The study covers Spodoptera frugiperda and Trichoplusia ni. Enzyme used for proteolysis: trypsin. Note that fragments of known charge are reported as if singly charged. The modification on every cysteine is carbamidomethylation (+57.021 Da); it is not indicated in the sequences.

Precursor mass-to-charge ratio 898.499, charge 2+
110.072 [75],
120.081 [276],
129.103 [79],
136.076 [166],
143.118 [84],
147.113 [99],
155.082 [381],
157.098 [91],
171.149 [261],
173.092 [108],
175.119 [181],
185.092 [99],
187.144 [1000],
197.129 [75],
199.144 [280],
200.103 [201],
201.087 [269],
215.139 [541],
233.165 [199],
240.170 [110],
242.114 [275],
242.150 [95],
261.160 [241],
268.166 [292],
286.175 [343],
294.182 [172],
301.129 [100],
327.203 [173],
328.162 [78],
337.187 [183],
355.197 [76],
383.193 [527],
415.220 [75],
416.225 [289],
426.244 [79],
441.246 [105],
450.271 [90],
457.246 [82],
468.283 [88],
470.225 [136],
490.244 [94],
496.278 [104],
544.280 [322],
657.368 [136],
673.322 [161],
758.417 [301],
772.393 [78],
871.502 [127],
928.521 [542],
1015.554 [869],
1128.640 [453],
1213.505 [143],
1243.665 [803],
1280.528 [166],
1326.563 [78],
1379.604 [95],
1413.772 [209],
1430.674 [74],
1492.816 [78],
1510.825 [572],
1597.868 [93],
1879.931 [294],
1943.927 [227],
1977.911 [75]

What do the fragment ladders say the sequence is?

The neutral mass is 1794.983 Da for the 2+ precursor at m/z 898.499.

We read the y series from the C-terminus, starting from water plus a proton (19.018):
y1 175.119: +156.101 = R
y(n) 416.225: +241.106 = an unread stretch
y(n) 544.280: +128.055 = Q
y(n) 657.368: +113.088 = L/I
y(n) 758.417: +101.049 = T
y(n) 871.502: +113.085 = L/I
y(n) 928.521: +57.019 = G
y(n) 1015.554: +87.033 = S
y(n) 1128.640: +113.086 = L/I
y(n) 1243.665: +115.025 = D
y(n) 1413.772: +170.107 = tentatively A + V, or G + L/I, order unknown
y(n) 1510.825: +97.053 = P
y(n) 1597.868: +87.043 = S
How far from the last y ion to MH+? 198.12 = maybe V + V

Beginning at a proton (1.007), read the b ions from the N-terminus:
b2 199.144: +198.137 = maybe V + V
b3 286.175: +87.031 = S

These steps get as far as {198.137}SP{170.107}DLSGLTLQ{241.106}R, leaving the gaps open. Each L may be isoleucine.

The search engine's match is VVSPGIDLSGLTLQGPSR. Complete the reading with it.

198.137 Da is VV, whose residues add up to 198.137.
170.107 Da is GI, whose residues add up to 170.106.
241.106 Da is GPS, whose residues add up to 241.106.
Peptide mass: 1794.984 Da (calculated).

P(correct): 99%
Fragment annotation:
LT-CO internal 187.144
y10 1015.554
y12 1243.665
y15 1510.825
y9 928.521
LT internal 215.139
PGID internal 383.193
y11 1128.640
PG internal 155.082
b3 286.175
y5 544.280
y7 758.417
b3-H2O 268.166
y4 416.225
b2 199.144
SPG internal 242.114
a2 171.149
y14 1413.772
y1 175.119
y6 657.368
y8 871.502
PGIDL internal 496.278
SP internal 185.092
LQ internal 242.150
y16 1597.868
SP-CO internal 157.098
y15-H2O 1492.816
SPGI internal 355.197
LT-H2O internal 197.129